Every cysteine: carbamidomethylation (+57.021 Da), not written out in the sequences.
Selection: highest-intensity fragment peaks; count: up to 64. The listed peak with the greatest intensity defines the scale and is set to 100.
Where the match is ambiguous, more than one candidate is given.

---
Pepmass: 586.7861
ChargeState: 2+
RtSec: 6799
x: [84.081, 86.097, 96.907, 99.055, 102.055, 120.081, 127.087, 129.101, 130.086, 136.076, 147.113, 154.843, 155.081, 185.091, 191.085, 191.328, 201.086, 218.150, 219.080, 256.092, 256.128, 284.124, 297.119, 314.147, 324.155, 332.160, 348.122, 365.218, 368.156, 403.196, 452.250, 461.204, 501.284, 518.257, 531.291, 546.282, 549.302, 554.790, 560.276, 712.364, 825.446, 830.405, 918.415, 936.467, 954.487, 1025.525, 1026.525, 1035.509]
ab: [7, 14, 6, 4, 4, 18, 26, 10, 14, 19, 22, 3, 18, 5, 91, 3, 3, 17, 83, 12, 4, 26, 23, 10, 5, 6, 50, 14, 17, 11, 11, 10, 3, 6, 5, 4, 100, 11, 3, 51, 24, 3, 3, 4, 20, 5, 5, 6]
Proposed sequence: M[Oxidation]AELYPSFAK (confident)
Elemental formula: C54H81N11O16S
Error: -0.6 ppm
Backbone bonds with an ion: 9 of 9
Order not shown by the fragments: none
Explained peaks: {"immonium K-NH3": 84.081, "immonium L/I": 86.097, "immonium E": 102.055, "immonium F": 120.081, "y1-H2O": 129.101, "y1-NH3": 130.086, "immonium Y": 136.076, "y1": 147.113, "b2-CH4SO": 155.081, "int. PS": 185.091, "a2": 191.085, "int. AE": 201.086, "y2": 218.150, "b2": 219.080, "b3-CH4SO": 284.124, "int. PSF-H2O": 314.147, "int. PSF": 332.160, "b3": 348.122, "y3": 365.218, "int. PSFA": 403.196, "y4": 452.250, "b4": 461.204, "y5-H2O": 531.291, "y5": 549.302, "p-CH4SO 2+": 554.790, "y6": 712.364, "y7": 825.446, "y8": 954.487, "y9": 1025.525, "y9 isotope": 1026.525}

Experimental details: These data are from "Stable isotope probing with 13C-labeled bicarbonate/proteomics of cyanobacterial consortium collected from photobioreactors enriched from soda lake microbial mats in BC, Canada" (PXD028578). Origin (species): Phormidium sp. OSCR. Sample details: material: cell pellet; treatment: 13C-bicarbonate (2% 13C); setting: stirred photobioreactor, 16:8 h light:dark. The digestion used trypsin. Instrument: Q Exactive; fragmentation: HCD.